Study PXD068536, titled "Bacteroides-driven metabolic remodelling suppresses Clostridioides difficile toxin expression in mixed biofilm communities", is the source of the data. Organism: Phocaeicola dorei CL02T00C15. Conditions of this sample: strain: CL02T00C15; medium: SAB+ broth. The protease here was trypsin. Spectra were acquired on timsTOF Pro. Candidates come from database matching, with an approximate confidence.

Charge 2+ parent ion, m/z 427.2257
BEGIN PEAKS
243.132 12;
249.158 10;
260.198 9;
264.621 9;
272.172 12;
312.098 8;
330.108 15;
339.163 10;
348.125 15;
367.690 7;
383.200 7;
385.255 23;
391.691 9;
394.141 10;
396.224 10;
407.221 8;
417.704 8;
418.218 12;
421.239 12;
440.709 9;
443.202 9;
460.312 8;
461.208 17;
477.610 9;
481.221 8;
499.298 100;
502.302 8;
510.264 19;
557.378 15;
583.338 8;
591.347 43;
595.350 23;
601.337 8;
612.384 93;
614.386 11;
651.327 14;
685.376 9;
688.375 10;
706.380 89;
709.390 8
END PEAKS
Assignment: FDMTIVK
Match probability: 85%
Lower-ranked matches: anything else - 15%
Monoisotopic mass: 852.4415 Da | Explained intensity: 28% | Cleavages seen: 3 of 6 | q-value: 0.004
Assigned peaks: y6 (706.380), y5 (591.347), internal-DMTI (461.208), internal-DMT (348.125), precursor-18^2+ (418.218), b3 (394.141), y6-18 (688.375), y4 (460.312)